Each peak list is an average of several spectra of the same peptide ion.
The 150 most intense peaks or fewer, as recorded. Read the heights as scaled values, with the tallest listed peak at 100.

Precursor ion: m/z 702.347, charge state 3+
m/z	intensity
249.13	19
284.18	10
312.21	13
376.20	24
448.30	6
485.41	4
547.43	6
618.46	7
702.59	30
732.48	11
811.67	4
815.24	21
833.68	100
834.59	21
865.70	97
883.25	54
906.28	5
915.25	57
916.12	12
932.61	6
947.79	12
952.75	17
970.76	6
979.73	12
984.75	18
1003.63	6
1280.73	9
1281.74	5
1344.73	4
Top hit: M[Oxidation]EVTQRPPM[Oxidation]AVTNAVSWR
Confidence: very high, 99%
Not ruled out: none found
Chemical formula: C89H145N27O28S2; Bonds covered: 12 of 17; Order taken from the database: Q5-R6, P7-M9, S16-R18
Fragment assignments:
* 448.30 = y3
* 547.43 = y4
* 618.46 = y5
* 732.48 = y6
* 833.68 = y7
* 932.61 = y8
* 1003.63 = y9
* 1344.73 = y12
* 815.24 = y14^2+
* 865.70 = y15^2+
* 915.25 = y16^2+
* 979.73 = y17^2+
* 376.20 = b3
* 906.28 = y16-18^2+
* 970.76 = y17-18^2+
* 249.13 = a2
* 834.59 = y7 13C

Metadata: Organism: Zea mays. Fragmented by HCD. Low-resolution MS/MS; allow 0.5 m/z on fragment masses.